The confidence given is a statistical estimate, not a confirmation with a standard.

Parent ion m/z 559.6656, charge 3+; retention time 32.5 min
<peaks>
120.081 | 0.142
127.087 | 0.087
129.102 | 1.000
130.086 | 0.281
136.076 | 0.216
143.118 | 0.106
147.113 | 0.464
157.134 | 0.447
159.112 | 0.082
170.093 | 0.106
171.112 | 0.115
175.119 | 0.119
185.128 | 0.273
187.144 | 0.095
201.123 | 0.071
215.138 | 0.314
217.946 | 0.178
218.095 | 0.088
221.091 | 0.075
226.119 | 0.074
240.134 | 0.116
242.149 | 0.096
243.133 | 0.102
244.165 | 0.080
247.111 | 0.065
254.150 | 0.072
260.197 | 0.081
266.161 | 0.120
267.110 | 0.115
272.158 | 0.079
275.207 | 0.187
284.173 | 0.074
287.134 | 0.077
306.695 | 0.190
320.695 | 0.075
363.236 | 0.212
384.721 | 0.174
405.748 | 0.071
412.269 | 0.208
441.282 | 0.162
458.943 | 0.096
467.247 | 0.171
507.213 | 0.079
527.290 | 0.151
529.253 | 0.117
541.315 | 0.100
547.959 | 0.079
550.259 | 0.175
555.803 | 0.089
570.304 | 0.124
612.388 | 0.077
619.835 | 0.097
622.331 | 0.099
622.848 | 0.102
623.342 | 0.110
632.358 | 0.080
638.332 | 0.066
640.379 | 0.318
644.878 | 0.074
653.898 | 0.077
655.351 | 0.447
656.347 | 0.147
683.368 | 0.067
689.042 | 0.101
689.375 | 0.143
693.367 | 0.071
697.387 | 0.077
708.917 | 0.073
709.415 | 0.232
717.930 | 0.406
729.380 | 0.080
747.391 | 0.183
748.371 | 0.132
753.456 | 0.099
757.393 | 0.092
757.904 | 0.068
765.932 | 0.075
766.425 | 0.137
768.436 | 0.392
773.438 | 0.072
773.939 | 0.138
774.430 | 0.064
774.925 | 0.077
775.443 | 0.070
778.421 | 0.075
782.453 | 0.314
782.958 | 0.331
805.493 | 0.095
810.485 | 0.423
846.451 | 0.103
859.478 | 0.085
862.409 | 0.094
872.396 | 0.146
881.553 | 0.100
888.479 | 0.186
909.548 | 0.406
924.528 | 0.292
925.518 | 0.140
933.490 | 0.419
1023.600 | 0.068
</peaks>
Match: LEQRIIGVINEHKK (confidence 0.99)
Elemental formula: C74H129N23O21
Calculated mass: 1675.9733 Da
Mass error: +1.0 ppm
Explained intensity: 48%
Bonds covered: 13 of 13
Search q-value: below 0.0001
From protein: ATP-dependent RNA helicase DHX29 (Dhx29, Q6PGC1)
Stretches of unproven order: none
Annotated peaks:
129.102 → y1-H2O+
130.086 → y1-NH3+
147.113 → y1+
215.138 → a2+
243.133 → b2+
275.207 → y2+
320.695 → b5++
384.721 → y6++
405.748 → b7++
412.269 → y3+
527.290 → b4+
541.315 → y4+
623.342 → b5-NH3+
638.332 → y5-NH3+
640.379 → b5+
653.898 → y11++
655.351 → y5+
693.367 → b12-NH3++
708.917 → y12-H2O++
709.415 → y12-NH3++
717.930 → y12++
753.456 → b6+
765.932 → b13++
768.436 → y6+
773.438 → y13-H2O++
773.939 → y13-NH3++
782.453 → y13++
782.958 → y13++ isotope
810.485 → b7+
881.553 → a8+
909.548 → b8+
924.528 → y8+

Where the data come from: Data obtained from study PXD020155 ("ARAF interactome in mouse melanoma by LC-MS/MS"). The sample was obtained from Mus musculus. Sample conditions: strain: NRAS-mutated mouse melanoma cells; material: cultured melanoma cells; medium: HAM F-12 with 10% fetal bovine serum; extract: anti-ARAF immunoprecipitation, on-bead tryptic digest. Digested with trypsin. Spectra were acquired by HCD fragmentation; the instrument was Q Exactive HF-X.